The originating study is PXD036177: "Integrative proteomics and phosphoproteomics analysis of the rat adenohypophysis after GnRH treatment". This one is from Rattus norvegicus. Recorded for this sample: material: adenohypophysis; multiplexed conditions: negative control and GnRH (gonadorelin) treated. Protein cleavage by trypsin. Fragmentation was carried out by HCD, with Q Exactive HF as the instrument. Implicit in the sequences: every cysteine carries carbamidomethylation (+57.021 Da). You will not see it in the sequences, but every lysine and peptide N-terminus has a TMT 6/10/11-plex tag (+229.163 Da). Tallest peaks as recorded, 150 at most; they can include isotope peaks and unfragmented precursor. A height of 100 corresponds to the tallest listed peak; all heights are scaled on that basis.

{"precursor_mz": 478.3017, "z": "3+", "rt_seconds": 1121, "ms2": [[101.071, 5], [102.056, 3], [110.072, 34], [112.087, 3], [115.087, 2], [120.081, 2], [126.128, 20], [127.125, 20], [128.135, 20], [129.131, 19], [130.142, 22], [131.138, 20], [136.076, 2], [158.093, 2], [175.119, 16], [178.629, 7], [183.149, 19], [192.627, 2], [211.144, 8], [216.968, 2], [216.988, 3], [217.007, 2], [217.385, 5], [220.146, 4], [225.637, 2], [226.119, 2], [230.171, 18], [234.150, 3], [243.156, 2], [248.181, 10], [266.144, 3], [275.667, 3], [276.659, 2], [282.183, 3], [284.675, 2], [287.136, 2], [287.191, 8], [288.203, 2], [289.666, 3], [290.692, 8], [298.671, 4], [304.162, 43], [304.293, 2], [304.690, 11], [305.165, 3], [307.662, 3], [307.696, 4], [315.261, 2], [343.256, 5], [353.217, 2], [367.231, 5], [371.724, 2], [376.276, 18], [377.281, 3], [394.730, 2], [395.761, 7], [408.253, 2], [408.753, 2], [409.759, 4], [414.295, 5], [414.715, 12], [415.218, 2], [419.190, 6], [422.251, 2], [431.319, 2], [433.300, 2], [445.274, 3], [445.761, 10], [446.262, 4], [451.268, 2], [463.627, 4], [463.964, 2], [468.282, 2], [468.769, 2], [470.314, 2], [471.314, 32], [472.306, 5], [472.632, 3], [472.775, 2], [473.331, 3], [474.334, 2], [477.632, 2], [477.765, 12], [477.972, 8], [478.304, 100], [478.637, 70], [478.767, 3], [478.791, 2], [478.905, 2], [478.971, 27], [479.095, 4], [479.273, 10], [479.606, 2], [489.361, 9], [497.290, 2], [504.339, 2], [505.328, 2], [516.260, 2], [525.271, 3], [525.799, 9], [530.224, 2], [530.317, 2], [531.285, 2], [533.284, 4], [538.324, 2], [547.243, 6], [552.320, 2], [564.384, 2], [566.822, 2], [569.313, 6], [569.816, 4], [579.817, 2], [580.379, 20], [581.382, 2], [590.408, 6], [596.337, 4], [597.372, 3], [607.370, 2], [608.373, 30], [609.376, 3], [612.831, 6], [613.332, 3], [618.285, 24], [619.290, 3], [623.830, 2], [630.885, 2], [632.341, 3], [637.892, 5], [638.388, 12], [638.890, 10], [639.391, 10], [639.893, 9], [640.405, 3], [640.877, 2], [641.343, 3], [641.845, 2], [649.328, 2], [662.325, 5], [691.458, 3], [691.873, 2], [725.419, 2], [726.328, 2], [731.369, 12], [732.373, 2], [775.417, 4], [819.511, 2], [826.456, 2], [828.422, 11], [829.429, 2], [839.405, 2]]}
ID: RVEQTTLK (prob. 90%)
Modified residues: only the fixed ones | Molecular formula: C57[13C]8H115N15[15N]2O18 | Error: +1.2 ppm | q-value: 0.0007 | Source protein: TBC1 domain family, member 13 (Tbc1d13, A0ABK0LAM5) | Location: 222-229 | Stretches of unproven order: R1-E3
Peak assignments: imm. Q 101.071 | imm. E 102.056 | imm. R-NH3 112.087 | reporter 126.128 | reporter 127.125 | reporter 128.135 | reporter 129.131 | reporter 130.142 | reporter 131.138 | whole tag 230.171 | y3-NH3(2+) 287.191 | b3(2+) 307.696 | b4(2+) 371.724 | y1 376.276 | y1 13C 377.281 | b5(2+) 422.251 | parent-H2O(3+) 472.306 | parent-NH3(3+) 472.632 | b6(2+) 472.775 | parent(3+) 478.304 | parent(3+) 13C 478.637 | y2 489.361 | y3 590.408 | y4 691.458 | b4-NH3 725.419 | y5 819.511 | b5-NH3 826.456